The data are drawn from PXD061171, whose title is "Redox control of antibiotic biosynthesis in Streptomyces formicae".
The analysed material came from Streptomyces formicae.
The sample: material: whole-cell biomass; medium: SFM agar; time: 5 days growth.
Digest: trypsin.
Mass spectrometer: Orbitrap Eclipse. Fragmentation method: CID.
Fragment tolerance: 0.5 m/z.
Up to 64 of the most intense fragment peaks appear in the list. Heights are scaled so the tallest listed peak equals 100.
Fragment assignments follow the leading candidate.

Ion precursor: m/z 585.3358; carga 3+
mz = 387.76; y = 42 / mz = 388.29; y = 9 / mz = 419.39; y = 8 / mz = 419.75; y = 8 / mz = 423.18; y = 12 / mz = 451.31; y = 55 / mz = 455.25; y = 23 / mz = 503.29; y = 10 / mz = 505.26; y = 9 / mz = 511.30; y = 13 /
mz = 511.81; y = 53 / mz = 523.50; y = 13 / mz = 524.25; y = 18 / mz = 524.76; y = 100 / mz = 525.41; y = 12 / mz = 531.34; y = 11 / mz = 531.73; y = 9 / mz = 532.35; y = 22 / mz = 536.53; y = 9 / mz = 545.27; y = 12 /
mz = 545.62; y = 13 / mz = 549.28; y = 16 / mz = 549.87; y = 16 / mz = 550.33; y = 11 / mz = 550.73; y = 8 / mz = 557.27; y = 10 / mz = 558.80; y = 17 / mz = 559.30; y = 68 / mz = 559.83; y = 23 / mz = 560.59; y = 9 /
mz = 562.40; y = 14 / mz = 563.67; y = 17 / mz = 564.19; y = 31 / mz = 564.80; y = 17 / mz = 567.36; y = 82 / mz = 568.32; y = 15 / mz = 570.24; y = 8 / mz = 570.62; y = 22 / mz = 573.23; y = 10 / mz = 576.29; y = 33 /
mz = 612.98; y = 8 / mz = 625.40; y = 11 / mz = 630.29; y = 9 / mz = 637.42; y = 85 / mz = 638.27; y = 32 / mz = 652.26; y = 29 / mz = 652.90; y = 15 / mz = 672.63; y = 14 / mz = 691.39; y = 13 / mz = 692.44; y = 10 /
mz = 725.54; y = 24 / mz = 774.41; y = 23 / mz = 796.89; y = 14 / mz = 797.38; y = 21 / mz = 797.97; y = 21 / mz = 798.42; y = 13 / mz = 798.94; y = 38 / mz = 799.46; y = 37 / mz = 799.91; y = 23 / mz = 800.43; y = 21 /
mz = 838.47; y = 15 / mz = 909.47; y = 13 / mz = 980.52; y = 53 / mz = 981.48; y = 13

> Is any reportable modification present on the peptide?
Yes, this peptide carries a TMTpro tag on the N-terminus and a TMTpro tag on K10.

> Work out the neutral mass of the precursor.
1752.986 Da, which is the difference m/z − 1.00728 multiplied by 3.

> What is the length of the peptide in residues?
Residues: 10.

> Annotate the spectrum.
y1 at 451.31 | y2 at 637.42 | y3 at 774.41 | y3(2+) at 387.76 | y8(2+) at 625.40 | b2 at 505.26 | b5 at 838.47 | b5(2+) at 419.75 | b6 at 909.47 | b6(2+) at 455.25 | b7 at 980.52 | b8(2+) at 559.30 | b9(2+) at 652.26 | y2 isotope at 638.27 | b7 isotope at 981.48

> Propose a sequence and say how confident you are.
[+304.2071]-AEYGIAAHWK[+304.2071] (99%)